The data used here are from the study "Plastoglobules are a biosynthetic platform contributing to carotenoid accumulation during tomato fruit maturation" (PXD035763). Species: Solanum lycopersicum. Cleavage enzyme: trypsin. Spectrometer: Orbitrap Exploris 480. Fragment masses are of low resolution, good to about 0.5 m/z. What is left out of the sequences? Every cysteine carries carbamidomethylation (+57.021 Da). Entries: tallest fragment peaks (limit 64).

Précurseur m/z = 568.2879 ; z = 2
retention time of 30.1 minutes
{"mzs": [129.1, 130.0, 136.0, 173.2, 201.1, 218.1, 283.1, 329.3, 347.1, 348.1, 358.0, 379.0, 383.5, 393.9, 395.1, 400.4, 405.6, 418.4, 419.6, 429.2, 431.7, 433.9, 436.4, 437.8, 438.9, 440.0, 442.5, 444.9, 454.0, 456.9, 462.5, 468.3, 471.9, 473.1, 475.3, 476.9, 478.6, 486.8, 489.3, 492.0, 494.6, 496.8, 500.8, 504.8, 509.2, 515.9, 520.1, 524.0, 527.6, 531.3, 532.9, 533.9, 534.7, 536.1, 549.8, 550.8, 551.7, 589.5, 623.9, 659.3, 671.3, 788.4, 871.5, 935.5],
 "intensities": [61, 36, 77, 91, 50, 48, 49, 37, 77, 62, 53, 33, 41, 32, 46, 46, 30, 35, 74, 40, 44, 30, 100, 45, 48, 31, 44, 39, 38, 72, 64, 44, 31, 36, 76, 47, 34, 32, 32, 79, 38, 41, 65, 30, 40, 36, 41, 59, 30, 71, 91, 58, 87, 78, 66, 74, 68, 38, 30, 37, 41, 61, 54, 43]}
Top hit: AEM[+15.9949]EALKEAK
Confidence: 99%
Also possible: nothing close
PTMs: oxidation on M3
Monoisotopic mass: 1134.5591 Da
Matched intensity: 16%
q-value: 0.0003
Neutral mass: 1134.561 Da
Order not shown by the fragments: A5-L6, A9-K10
Marked peaks:
- y2, 218.1
- y3, 347.1
- y4, 475.3
- y6, 659.3
- y7, 788.4
- y8, 935.5
- y8 2+, 468.3
- y9 2+, 532.9
- b2, 201.1